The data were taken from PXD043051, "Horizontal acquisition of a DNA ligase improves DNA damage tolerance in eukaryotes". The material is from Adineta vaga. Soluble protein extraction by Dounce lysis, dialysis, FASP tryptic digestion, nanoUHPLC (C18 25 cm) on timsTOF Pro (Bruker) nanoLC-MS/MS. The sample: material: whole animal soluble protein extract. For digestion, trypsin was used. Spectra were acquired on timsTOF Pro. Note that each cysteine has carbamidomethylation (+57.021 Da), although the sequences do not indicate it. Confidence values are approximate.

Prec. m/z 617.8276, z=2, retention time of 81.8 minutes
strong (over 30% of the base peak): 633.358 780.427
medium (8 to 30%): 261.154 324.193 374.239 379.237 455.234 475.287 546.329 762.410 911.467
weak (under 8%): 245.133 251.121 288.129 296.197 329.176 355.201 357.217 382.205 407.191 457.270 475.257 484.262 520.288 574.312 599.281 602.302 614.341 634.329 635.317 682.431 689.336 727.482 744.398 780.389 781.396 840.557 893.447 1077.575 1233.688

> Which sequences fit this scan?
{"(pyro)-QVLMFSATLNK": "firm"}

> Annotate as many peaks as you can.
245.133 int LM; 261.154 y2; 296.197 a3; 324.193 b3; 357.217 y3-NH3; 374.239 y3; 382.205 y7-NH3^2+; 407.191 int FSAT; 455.234 b4; 457.270 y4-H2O; 475.287 y4; 546.329 y5; 602.302 b5; 633.358 y6; 689.336 b6; 762.410 y7-H2O; 780.427 y7; 893.447 y8-H2O; 911.467 y8

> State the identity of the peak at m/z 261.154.
For m/z 261.154, the assignment is y2: the last 2 residues (NK), charge 1+.

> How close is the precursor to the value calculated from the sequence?
Calculated m/z: 617.8286; error: -1.7 ppm.